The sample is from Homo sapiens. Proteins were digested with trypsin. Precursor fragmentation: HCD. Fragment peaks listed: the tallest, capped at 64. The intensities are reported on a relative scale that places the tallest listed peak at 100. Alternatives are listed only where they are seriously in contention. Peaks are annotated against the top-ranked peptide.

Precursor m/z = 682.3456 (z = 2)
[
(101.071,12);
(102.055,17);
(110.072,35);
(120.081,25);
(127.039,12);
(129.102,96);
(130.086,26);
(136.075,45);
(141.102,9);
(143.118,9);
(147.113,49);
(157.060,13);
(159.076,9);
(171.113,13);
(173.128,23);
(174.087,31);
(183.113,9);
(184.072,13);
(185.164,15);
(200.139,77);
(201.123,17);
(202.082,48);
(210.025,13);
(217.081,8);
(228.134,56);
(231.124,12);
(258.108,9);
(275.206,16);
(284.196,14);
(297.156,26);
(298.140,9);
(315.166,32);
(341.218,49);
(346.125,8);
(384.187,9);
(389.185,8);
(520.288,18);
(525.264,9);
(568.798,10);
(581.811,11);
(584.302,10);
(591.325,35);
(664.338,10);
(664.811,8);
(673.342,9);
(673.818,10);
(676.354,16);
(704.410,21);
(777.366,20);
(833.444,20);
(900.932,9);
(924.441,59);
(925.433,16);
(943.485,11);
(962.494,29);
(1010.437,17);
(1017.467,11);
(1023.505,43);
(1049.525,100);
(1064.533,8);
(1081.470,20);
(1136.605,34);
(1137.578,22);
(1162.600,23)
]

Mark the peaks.
1049.525 = y_9 | 129.102 = y_1-H2O | 147.113 = y_1 | 202.082 = b_2 | 591.325 = y_5 | 315.166 = b_3 | 174.087 = a_2 | 962.494 = y_8 | 297.156 = b_3-H2O | 130.086 = y_1-NH3 | 1162.600 = y_10 | 704.410 = y_6 | 833.444 = y_7 | 520.288 = y_4 | 102.055 = immonium E | 275.206 = y_2 | 184.072 = b_2-H2O | 581.811 = y_10²⁺ | 384.187 = b_4-H2O | 298.140 = b_3-NH3 | 525.264 = y_9²⁺ | 673.342 = p-H2O²⁺ | 346.125 = int(SEE)

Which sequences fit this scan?
NSLSEEIANMKK
Reliability: 0.99

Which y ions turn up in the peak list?
y1, y2, y4, y5, y6, y7, y8, y9 and y10.

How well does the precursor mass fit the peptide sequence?
Computed m/z 682.3479, giving -3.4 ppm error.